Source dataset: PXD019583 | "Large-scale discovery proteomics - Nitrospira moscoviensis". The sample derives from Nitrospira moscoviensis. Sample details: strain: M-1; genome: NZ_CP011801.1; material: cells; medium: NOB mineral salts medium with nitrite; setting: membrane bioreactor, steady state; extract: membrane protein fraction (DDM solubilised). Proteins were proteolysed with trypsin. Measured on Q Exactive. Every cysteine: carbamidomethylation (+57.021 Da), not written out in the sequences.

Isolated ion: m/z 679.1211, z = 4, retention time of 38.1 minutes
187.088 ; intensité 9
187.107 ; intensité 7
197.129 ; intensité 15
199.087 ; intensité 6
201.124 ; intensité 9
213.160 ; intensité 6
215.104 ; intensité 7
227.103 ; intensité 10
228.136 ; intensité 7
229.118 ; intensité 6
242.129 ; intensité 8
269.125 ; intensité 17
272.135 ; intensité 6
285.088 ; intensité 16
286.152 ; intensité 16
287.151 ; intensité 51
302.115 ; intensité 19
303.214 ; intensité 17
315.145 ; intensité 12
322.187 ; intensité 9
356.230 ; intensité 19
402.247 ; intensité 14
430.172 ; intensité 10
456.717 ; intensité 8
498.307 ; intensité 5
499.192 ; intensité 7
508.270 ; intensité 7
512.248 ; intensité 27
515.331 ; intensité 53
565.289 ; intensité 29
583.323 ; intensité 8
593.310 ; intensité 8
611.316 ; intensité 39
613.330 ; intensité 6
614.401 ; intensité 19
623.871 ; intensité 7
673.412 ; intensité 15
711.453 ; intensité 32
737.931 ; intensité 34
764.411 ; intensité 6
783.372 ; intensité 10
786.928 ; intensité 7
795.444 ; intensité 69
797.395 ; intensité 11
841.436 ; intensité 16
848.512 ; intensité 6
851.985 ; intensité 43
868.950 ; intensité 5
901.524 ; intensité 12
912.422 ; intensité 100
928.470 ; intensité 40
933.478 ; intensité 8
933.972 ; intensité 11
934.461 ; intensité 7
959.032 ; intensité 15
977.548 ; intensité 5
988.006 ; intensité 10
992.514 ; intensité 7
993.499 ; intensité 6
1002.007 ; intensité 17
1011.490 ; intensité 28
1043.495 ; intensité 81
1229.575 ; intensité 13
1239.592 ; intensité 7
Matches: {"ERPEVWDVLDEVIREHPVLLNR": 0.99}
Formula: C121H193N35O36
Calculated mass: 2712.4347 Da
Precursor error: +7.6 ppm
Intensity explained: 67%
Bonds covered: 16 of 21
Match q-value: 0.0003
Protein match: DNA-directed RNA polymerase subunit beta' (rpoC, A0A0K2G9J9)
Organism: Nitrospira moscoviensis
Measured neutral mass: 2712.455 Da
Stretches of unproven order: E1-R2, P3-E4, I13-R14, L20-R22
Assignments:
187.088 ; intensité 9 n/a
187.107 ; intensité 7 DV-CO internal
197.129 ; intensité 15 PV internal
199.087 ; intensité 6 n/a
201.124 ; intensité 9 EV-CO internal
213.160 ; intensité 6 VL internal
215.104 ; intensité 7 DV internal
227.103 ; intensité 10 PE internal
228.136 ; intensité 7 LN internal
229.118 ; intensité 6 EV internal
242.129 ; intensité 8 n/a
269.125 ; intensité 17 b2-NH3
272.135 ; intensité 6 y2-NH3
285.088 ; intensité 16 n/a
286.152 ; intensité 16 b2
287.151 ; intensité 51 n/a
302.115 ; intensité 19 WD internal
303.214 ; intensité 17 n/a
315.145 ; intensité 12 n/a
322.187 ; intensité 9 n/a
356.230 ; intensité 19 y6^2+
402.247 ; intensité 14 y3
430.172 ; intensité 10 n/a
456.717 ; intensité 8 b7^2+
498.307 ; intensité 5 y4-NH3
499.192 ; intensité 7 n/a
508.270 ; intensité 7 n/a
512.248 ; intensité 27 b4
515.331 ; intensité 53 y4
565.289 ; intensité 29 n/a
583.323 ; intensité 8 a5
593.310 ; intensité 8 b5-H2O
611.316 ; intensité 39 b5
613.330 ; intensité 6 n/a
614.401 ; intensité 19 y5
623.871 ; intensité 7 y10^2+
673.412 ; intensité 15 y11^2+
711.453 ; intensité 32 y6
737.931 ; intensité 34 y12^2+
764.411 ; intensité 6 n/a
783.372 ; intensité 10 n/a
786.928 ; intensité 7 y13-NH3^2+
795.444 ; intensité 69 y13^2+
797.395 ; intensité 11 b6
841.436 ; intensité 16 n/a
848.512 ; intensité 6 y7
851.985 ; intensité 43 y14^2+
868.950 ; intensité 5 b14^2+
901.524 ; intensité 12 y15^2+
912.422 ; intensité 100 b7
928.470 ; intensité 40 n/a
933.478 ; intensité 8 b15^2+
933.972 ; intensité 11 b15^2+ 13C
934.461 ; intensité 7 n/a
959.032 ; intensité 15 y16^2+
977.548 ; intensité 5 y8
988.006 ; intensité 10 n/a
992.514 ; intensité 7 n/a
993.499 ; intensité 6 n/a
1002.007 ; intensité 17 b16^2+
1011.490 ; intensité 28 b8
1043.495 ; intensité 81 n/a
1229.575 ; intensité 13 n/a
1239.592 ; intensité 7 b10